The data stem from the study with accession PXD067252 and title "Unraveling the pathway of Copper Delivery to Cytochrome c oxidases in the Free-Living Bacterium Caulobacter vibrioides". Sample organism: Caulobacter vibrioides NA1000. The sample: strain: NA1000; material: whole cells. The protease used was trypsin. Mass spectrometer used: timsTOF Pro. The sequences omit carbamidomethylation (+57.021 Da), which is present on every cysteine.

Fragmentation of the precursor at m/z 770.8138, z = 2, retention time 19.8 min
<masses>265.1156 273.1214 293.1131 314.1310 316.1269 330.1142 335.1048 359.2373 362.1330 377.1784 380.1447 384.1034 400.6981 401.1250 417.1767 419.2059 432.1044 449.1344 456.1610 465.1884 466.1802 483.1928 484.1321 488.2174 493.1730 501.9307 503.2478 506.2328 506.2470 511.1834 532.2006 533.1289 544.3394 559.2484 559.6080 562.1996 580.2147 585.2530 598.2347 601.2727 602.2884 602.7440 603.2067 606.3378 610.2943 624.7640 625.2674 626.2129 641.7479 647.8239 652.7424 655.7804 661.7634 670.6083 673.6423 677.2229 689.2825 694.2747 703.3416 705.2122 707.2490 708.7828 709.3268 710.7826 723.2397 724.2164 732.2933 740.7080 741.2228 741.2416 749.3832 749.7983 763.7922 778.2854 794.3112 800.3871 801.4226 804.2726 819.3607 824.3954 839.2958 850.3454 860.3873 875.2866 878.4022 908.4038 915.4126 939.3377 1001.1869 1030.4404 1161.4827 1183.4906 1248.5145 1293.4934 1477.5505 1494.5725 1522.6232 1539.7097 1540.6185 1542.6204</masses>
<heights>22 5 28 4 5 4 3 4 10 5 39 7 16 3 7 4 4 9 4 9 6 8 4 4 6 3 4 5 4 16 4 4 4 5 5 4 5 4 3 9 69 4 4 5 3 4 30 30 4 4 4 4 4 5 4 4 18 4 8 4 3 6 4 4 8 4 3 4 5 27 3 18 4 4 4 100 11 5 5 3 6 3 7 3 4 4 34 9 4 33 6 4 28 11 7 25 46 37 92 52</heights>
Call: YESMDDPTPQSDR (99%)
PTMs: none; Molecular formula: C62H93N17O27S; Theoretical neutral mass: 1539.6148 Da; Error: -1.1 ppm; Share of listed intensity explained: 54%; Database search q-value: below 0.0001; Organism: Caulobacter vibrioides; Precursor neutral mass: 1539.613 Da
Ions assigned: 800.39: y7, 1540.62: parent, 602.29: y5, 380.14: b3, 915.41: y8, 1030.44: y9, 626.21: b5, 293.11: b2, 1248.51: y11, 741.24: b6, 265.12: a2, 689.28: y12^2+, 511.18: b4, 400.70: y7^2+, 362.13: b3-H2O, 449.13: int. SMDD, 939.34: b8, 703.34: y6, 483.19: a4, 493.17: b4-H2O, 1161.48: y10, 377.18: y3, 273.12: y2-NH3, 624.76: y11^2+